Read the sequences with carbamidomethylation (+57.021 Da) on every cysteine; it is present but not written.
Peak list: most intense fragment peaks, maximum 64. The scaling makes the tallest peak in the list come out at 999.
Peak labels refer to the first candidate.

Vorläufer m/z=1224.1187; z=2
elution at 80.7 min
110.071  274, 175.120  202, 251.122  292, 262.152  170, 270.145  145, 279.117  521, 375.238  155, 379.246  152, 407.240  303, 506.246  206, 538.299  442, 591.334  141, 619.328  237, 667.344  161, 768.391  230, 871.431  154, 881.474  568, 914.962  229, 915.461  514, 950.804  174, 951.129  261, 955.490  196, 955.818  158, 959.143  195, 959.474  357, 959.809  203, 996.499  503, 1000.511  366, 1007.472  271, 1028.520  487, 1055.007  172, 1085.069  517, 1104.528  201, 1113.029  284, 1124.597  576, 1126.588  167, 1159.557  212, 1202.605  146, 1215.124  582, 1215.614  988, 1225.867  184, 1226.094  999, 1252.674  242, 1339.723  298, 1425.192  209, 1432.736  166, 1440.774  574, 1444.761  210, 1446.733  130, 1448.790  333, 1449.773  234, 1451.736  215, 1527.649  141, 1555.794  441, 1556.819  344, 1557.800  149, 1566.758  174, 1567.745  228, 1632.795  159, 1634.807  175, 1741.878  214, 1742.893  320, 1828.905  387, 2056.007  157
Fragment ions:
- y1 +R, 175.120
- y2 +S, 262.152
- y3 +L, 375.238
- y4 +Y, 538.299
- y5 +E, 667.344
- y6 +T, 768.391
- y7 +L, 881.474
- y8 +D, 996.499
- y9 +K, 1124.597
- y10 +K, 1252.674
- y11 +S, 1339.723
- y12 +T, 1440.774
- y13 +D, 1555.794
- y14 +W, 1741.878
- y14++, 871.431
- y15 +S, 1828.905
- y15++, 914.962
- y18 +GGL, 2056.007
- y18++, 1028.520
- y19++ +I, 1085.069
- b2 +MF, 279.117
- b5 +IGG, 506.246
- b6 +L, 619.328
- b9 +SWD, 1007.472
- b13, 1451.736
- b14 +D, 1566.758
- b17++ +LTE, 955.490
- a2, 251.122
- a6, 591.334
- precursor-H2O++, 1215.124
- precursor-NH3++, 1215.614
- y14 M+1, 1742.893
Sequence: MFIGGLSWDTSKKDLTEYLSR
Probability: 0.99
Chemical formula: C110H171N27O34S; Theoretical neutral mass: 2446.2202 Da; Bond coverage: 18 of 20; Protein: Heterogeneous nuclear ribonucleoprotein D-like (HNRNPDL, O14979); Organism: Homo sapiens; Precursor neutral mass: 2446.223 Da

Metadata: Organism: Homo sapiens. Conditions of this sample: extract: whole proteome; method: triplex SILAC (light/medium/heavy), basic reversed-phase fractionation, Q Exactive; silac mix: light DMSO, medium lenalidomide 1 uM, heavy lenalidomide 10 uM; fraction: 06. The protease used was trypsin. Fragmentation was done with HCD.